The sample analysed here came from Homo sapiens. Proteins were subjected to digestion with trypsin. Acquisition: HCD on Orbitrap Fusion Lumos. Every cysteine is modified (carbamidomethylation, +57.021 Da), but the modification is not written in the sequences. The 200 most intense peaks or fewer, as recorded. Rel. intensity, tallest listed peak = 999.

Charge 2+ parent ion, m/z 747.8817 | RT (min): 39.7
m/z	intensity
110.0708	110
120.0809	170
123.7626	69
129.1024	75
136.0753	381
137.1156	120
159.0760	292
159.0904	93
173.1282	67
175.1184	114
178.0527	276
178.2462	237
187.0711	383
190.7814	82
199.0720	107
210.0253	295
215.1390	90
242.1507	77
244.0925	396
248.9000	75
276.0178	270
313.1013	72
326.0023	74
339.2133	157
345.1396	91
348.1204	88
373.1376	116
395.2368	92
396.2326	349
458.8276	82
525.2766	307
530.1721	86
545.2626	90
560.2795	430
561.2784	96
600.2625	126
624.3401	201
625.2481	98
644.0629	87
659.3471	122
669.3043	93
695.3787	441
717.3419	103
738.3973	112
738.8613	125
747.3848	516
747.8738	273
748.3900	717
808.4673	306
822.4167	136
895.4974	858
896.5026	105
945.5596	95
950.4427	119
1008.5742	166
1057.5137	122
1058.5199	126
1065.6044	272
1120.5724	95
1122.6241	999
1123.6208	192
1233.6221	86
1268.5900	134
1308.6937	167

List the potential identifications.
1. DAGEGGLSLAVEGPSK(+8.01) - 0.99

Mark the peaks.
y1-H2O	137.12
a2	159.08
b2	187.07
b3	244.09
y3	339.21
a4	345.14
b4	373.14
y4	396.23
y5	525.28
b7	600.26
y6	624.34
y7	695.38
y8	808.47
y9	895.50
y9 isotope	896.50
y10	1008.57
y11	1065.60
y12	1122.62
y12 isotope	1123.62
y14	1308.69

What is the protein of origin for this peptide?
Filamin-C (FLNC, Q14315), residues 1886 to 1901.